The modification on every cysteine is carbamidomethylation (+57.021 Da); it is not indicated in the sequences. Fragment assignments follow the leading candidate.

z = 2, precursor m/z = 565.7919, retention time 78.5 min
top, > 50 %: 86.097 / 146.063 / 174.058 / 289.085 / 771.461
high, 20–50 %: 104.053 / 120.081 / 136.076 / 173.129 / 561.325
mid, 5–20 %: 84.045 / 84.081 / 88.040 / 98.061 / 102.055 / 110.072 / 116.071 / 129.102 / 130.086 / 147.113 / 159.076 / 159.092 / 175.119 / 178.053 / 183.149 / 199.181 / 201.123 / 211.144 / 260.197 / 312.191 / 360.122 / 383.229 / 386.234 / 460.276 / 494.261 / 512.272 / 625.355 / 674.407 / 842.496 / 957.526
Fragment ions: 147.113 y1, 260.197 y2, 460.276 y4, 561.325 y5, 674.407 y6, 771.461 y7, 386.234 y7++, 842.496 y8, 957.526 y9, 174.058 b1, 289.085 b2, 360.122 b3, 129.102 y1-H2O, 130.086 y1-NH3, 146.063 a1, 183.149 internal-PL-CO, 211.144 internal-PL, 312.191 internal-PLT, 383.229 internal-APLT, 512.272 internal-PLTAE, 625.355 internal-PLTAEL, 84.045 imm E-H2O, 84.081 imm K-NH3, 86.097 imm L/I, 88.040 imm D, 102.055 imm E, 104.053 imm M
Leading candidate: (ac)-MDAPLTAELK (confidence 0.99)
PTMs: acetylation on the N-terminus
Elemental formula: C49H83N11O17S
Calculated monoisotopic mass: 1129.5689 Da
Cleavages seen: 8 of 9
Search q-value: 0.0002
Neutral mass: 1129.569 Da
Residues the ladder does not order: A7-E8

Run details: The proteins had been digested by trypsin. Tandem mass spectra were obtained on Q Exactive.